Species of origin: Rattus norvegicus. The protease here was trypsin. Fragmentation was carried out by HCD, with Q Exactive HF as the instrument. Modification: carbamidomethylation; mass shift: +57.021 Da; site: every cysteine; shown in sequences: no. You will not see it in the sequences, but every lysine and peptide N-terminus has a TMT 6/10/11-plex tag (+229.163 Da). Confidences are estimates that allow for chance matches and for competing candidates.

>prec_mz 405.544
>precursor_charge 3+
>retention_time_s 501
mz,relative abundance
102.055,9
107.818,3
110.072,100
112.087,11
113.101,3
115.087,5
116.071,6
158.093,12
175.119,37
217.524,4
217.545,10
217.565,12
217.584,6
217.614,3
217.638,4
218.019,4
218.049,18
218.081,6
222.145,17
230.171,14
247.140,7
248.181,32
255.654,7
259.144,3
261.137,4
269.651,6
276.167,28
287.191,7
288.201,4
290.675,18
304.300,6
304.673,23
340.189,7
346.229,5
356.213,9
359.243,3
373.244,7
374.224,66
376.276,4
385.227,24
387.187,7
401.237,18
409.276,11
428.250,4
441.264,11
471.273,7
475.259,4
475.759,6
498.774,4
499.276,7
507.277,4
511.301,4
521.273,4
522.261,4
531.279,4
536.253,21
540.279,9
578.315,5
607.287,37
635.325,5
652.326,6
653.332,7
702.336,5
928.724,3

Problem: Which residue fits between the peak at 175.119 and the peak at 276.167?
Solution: Gap 101.048: threonine (T), residue mass 101.048.

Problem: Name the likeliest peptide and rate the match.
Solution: GSPHAMETR 99%

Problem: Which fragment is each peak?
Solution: imm(E) at 102.06, imm(H) at 110.07, imm(R-NH3) at 112.09, y1-NH3 at 158.09, y1 at 175.12, intact tag at 230.17, y2-NH3 at 259.14, y2 at 276.17, b1 at 287.19, b4^2 at 304.67, b5^2 at 340.19, a2 at 346.23, b2-H2O at 356.21, b2 at 374.22, b3 at 471.27, y4 at 536.25, y5 at 607.29

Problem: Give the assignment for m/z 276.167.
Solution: What appears at m/z 276.167 is y2, namely the last 2 residues (TR), charge 1+.

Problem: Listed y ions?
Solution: y1, y2, y4 and y5.

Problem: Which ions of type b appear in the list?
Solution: b1, b2, b3, b4 and b5.